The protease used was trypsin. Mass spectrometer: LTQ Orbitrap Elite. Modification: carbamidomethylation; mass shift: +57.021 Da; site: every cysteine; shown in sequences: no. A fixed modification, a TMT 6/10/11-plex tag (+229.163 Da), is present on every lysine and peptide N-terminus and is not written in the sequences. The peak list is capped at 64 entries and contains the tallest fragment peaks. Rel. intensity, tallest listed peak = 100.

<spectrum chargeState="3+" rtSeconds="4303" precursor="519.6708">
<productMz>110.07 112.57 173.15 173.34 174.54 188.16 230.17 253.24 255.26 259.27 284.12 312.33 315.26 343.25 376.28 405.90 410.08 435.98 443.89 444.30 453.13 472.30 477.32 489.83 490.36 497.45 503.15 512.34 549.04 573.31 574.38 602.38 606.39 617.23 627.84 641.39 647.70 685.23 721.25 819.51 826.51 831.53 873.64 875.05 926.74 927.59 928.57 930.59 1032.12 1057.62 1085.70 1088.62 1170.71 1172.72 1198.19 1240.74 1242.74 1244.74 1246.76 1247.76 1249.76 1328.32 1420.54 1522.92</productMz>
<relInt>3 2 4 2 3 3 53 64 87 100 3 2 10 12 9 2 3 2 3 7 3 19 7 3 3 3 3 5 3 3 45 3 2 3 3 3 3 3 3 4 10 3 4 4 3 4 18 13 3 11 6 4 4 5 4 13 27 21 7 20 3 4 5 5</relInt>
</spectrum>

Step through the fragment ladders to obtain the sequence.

Precursor at m/z 519.6708 and 3+, hence neutral mass 1555.991 Da.

Reading the y ions from the C-terminus, with water plus a proton (19.018) as the start:
y1 376.28: +357.26 = K(+229.16)
y2 477.32: +101.04 = T
y3 574.38: +97.06 = P
From the last y ion to the whole peptide (MH+): 982.62 = an unread stretch

From the N-terminus, the b series, with one proton (1.007) as its origin:
b1 343.25: +342.24 = L/I with the terminal +229.16
b2 472.30: +129.05 = E

From b 472.30, y 574.38 and the neutral mass: 511.33 = an unread stretch

Result: LE{511.33}PTK, incomplete where a mass is shown. L = Leu or Ile.

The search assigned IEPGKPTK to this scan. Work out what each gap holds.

511.33: PGK(+229.16), 511.332 by calculation
Total: 1555.991 Da calculated, 1555.991 Da from the precursor.

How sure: 95%
Fragment matches: {"376.28": "y(1) +K", "477.32": "y(2) +T", "574.38": "y(3) +P", "343.25": "b(1) +I", "472.30": "b(2) +E", "315.26": "a(1)", "444.30": "a(2)", "230.17": "cleaved tag"}